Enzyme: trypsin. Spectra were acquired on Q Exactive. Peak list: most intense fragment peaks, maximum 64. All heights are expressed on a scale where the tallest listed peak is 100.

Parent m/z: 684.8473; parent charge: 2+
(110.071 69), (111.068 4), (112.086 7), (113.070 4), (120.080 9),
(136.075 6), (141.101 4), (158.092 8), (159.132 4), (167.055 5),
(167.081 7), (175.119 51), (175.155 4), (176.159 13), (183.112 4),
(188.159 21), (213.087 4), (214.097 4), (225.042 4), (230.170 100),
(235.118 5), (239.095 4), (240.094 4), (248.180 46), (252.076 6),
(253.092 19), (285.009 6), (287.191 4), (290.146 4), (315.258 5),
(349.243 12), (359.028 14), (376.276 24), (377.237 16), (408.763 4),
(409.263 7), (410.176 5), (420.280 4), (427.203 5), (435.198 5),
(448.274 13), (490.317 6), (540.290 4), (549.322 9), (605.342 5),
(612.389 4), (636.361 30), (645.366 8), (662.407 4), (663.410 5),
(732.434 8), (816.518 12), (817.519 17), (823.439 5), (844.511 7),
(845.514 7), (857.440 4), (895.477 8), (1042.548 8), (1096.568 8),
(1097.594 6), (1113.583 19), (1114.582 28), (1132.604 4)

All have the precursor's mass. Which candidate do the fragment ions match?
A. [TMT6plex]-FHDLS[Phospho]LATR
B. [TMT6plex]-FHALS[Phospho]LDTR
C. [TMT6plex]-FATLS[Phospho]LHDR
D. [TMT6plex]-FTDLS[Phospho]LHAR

C, which is [TMT6plex]-FATLS[Phospho]LHDR.

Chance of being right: 99%
Ion assignments: 110.07 is imm H, 112.09 is imm R-NH3, 120.08 is imm F, 158.09 is y1-NH3, 175.12 is y1, 230.17 is whole tag, 290.15 is y2, 349.24 is a1, 377.24 is b1, 410.18 is y3-NH3, 420.28 is a2, 427.20 is y3, 448.27 is b2, 540.29 is y4, 549.32 is b3, 662.41 is b4, 823.44 is y7-H3PO4, 844.51 is b6-H3PO4, 845.51 is b6-H3PO4 isotope